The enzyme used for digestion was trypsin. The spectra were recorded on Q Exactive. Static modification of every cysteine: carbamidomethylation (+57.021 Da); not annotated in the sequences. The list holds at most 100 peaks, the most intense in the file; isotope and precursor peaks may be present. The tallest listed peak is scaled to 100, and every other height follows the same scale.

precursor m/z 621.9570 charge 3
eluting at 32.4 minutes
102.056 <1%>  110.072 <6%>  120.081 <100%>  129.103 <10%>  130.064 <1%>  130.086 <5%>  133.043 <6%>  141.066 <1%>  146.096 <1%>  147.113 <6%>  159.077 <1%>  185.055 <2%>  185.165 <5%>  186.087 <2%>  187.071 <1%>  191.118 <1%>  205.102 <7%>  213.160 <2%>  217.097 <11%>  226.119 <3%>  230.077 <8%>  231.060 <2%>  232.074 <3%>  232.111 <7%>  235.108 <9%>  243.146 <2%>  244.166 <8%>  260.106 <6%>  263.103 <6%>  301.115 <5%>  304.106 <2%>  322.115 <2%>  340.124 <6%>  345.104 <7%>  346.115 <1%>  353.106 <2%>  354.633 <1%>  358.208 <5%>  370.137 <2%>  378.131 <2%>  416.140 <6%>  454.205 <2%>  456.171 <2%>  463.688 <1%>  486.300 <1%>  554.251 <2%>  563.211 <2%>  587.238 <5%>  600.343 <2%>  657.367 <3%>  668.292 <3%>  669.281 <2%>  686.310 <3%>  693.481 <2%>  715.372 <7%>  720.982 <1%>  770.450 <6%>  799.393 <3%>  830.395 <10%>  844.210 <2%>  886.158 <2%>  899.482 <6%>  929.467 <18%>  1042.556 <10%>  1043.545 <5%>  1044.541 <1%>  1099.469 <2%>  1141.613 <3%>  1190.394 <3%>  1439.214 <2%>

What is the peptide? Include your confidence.
FDDNACVIVDDNKNPK
ID confidence: firm

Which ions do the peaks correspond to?
120.081 -> F immonium, 129.103 -> y1-H2O, 130.086 -> y1-NH3, 133.043 -> C(cam) immonium, 147.113 -> y1, 185.165 -> internal VI-CO, 186.087 -> internal NA, 213.160 -> internal VI, 230.077 -> internal DN, 231.060 -> internal DD, 232.074 -> internal AC, 232.111 -> internal CV-CO, 235.108 -> a2, 243.146 -> internal NK, 244.166 -> y2, 260.106 -> internal CV, 263.103 -> b2, 301.115 -> internal DNA, 345.104 -> internal DDN, 346.115 -> internal NAC, 358.208 -> y3, 378.131 -> b3, 416.140 -> internal DDNA, 486.300 -> y4, 563.211 -> b5, 600.343 -> y5, 715.372 -> y6, 830.395 -> y7, 929.467 -> y8, 1042.556 -> y9, 1141.613 -> y10

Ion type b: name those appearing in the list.
b2, b3 and b5.